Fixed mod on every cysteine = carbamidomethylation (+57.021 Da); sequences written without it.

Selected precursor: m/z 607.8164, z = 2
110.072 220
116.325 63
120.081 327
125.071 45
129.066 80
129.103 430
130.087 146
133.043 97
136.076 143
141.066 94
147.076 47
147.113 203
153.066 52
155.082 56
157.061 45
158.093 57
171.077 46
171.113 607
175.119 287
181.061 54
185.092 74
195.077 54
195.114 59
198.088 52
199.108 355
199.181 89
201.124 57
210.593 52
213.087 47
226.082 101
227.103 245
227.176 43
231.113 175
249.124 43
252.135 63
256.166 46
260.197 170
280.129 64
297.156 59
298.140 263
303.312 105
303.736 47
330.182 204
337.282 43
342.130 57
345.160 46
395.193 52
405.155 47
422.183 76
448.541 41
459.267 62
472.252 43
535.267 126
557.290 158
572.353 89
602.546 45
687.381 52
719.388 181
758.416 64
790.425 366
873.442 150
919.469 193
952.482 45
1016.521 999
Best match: TPPEAIALCSR, 0.99
Mods: only the fixed ones | Molecular formula: C51H87N15O17S | Calculated monoisotopic mass: 1213.6125 Da | Error: +4.7 ppm | Backbone bonds with an ion: 8 of 10 | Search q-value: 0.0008 | Protein: Glycogen synthase kinase-3 beta (Gsk3b, Q9WV60) | Location: 309-319 | Organism: Mus musculus | Measured neutral mass: 1213.618 Da | Order taken from the database: I6-A7, C9-S10
Peak labels:
y1	175.119
y3	422.183
y4	535.267
y6	719.388
y7	790.425
y8	919.469
y9	1016.521
y10++	557.290
b2	199.108
y1-NH3	158.093
y3-NH3	405.155
a2	171.113
internal PP	195.114
internal PE	227.103
internal AIA	256.166
internal PEA-H2O	280.129
internal PEA	298.140
internal ALC	345.160
internal PPEA	395.193
C(cam) immonium	133.043

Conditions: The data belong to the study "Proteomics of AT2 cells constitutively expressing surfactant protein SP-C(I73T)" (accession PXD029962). Biological source: Mus musculus. Proteolytic enzyme: trypsin. Acquisition: HCD on Q Exactive HF.